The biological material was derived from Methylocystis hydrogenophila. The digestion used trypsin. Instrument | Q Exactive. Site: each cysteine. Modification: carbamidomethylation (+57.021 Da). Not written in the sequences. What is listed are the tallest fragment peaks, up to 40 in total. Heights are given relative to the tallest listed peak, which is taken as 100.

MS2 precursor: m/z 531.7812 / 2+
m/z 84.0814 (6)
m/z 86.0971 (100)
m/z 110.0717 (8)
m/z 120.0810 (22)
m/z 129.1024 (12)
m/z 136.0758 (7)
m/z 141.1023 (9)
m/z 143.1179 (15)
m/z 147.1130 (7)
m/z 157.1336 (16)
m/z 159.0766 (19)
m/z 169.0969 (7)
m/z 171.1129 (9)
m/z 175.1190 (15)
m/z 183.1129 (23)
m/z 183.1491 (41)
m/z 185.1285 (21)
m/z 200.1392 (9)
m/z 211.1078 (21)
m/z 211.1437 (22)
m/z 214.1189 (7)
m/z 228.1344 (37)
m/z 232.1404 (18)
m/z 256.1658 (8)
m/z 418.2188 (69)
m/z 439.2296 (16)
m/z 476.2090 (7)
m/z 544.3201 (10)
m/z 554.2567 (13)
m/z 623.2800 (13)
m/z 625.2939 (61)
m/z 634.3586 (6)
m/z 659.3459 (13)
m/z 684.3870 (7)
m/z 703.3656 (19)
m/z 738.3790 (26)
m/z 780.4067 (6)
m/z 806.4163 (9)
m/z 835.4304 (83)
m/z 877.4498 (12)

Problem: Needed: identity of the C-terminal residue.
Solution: That is arginine (R).

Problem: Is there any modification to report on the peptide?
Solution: Modifications to report: none.

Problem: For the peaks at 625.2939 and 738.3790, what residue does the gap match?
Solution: The interval measures 113.0851 and matches leucine or isoleucine (L/I), residue mass 113.0841.

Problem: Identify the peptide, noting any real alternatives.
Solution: LNPLADYTR
Confidence in the match: 99%

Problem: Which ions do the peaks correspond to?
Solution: imm. L/I = 86.0971; imm. Y = 136.0758; LA-CO internal = 157.1336; y1 = 175.1190; PL-CO internal = 183.1491; LA internal = 185.1285; a2 = 200.1392; b2-NH3 = 211.1078; PL internal = 211.1437; b2 = 228.1344; y7 2+ = 418.2188; y3 = 439.2296; y4 = 554.2567; y5 = 625.2939; y6 = 738.3790; y7 = 835.4304

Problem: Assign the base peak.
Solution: Peak at m/z 86.0971, assigned imm. L/I: the immonium ion of leucine or isoleucine.

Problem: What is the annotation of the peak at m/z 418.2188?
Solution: What appears at m/z 418.2188 is y7 2+, namely the last 7 residues (PLADYTR), charge 2+.

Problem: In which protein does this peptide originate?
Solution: Adenosine 5'-phosphosulfate reductase (cysH, A0ABX6EL04, Methylocystis rosea), residues 166 to 174.

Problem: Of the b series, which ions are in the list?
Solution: b2.